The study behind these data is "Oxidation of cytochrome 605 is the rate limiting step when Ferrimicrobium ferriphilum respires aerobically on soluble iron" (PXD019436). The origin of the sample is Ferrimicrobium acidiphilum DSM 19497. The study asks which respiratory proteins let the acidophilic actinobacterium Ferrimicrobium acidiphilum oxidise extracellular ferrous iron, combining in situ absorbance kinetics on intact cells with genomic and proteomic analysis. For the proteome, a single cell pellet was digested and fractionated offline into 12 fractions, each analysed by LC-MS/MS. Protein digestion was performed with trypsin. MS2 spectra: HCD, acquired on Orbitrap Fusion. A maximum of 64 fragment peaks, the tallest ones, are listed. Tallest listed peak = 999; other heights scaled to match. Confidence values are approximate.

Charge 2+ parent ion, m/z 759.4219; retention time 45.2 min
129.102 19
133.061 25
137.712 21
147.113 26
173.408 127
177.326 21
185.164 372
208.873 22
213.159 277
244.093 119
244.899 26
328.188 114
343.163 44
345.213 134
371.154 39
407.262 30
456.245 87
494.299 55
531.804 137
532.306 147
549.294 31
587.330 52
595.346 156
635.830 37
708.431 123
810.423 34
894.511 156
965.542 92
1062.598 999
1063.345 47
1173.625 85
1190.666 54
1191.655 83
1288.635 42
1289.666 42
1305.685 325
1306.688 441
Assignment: LVDQPAWITSFLK
Certainty: very strong, 99%
PTMs: none
Error: +0.2 ppm
Explained intensity: 84%
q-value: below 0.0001
Protein's organism: Ferrimicrobium acidiphilum
Measured neutral mass: 1516.829 Da
Termini: one end was not made by the enzyme
Assigned peaks: 129.102 = y1-H2O, 147.113 = y1, 185.164 = a2, 213.159 = b2, 244.093 = internal DQ, 328.188 = b3, 343.163 = internal VDQ, 407.262 = y3, 456.245 = b4, 494.299 = y4, 531.804 = y9 2+, 532.306 = y9 2+ iso1, 595.346 = y5, 708.431 = y6, 810.423 = b7, 894.511 = y7, 965.542 = y8, 1062.598 = y9, 1173.625 = y10-NH3, 1190.666 = y10, 1305.685 = y11, 1306.688 = y11 iso1